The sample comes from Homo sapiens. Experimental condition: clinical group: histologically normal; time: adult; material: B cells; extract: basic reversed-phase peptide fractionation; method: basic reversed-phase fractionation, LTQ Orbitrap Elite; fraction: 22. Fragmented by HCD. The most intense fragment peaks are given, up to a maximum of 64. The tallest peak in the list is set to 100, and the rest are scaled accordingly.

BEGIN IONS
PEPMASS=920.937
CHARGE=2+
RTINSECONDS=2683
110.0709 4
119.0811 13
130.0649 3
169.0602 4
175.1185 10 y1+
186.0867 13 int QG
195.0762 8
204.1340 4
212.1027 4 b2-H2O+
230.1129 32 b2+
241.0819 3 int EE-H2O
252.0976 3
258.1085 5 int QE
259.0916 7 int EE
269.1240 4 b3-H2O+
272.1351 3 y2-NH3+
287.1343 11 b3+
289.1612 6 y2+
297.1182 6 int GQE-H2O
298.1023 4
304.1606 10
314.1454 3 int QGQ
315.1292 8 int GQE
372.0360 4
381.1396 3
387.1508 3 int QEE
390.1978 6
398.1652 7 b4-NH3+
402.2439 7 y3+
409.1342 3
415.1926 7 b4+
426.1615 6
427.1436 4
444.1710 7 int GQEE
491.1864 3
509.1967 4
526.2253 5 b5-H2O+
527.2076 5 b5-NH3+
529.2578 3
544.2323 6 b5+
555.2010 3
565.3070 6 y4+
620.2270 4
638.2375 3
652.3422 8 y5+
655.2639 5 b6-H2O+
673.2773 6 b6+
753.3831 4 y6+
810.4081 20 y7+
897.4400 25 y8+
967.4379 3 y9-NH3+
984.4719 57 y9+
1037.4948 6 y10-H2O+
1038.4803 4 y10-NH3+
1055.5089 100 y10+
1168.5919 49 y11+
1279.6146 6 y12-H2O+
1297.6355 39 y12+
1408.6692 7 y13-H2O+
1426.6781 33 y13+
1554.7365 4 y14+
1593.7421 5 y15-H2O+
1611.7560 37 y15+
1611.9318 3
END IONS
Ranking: {"TQGQEEIASSGTSYLNR": "very high, 99%"}
Modifications: none; Formula: C75H121N23O31; Calculated monoisotopic mass: 1839.8599 Da; Share of listed intensity explained: 85%; Source protein: Regulator of nonsense transcripts 1 (UPF1, Q92900); Residues: 762-778; Taxon: Homo sapiens; Measured neutral mass: 1839.859 Da; Order taken from the database: T1-Q2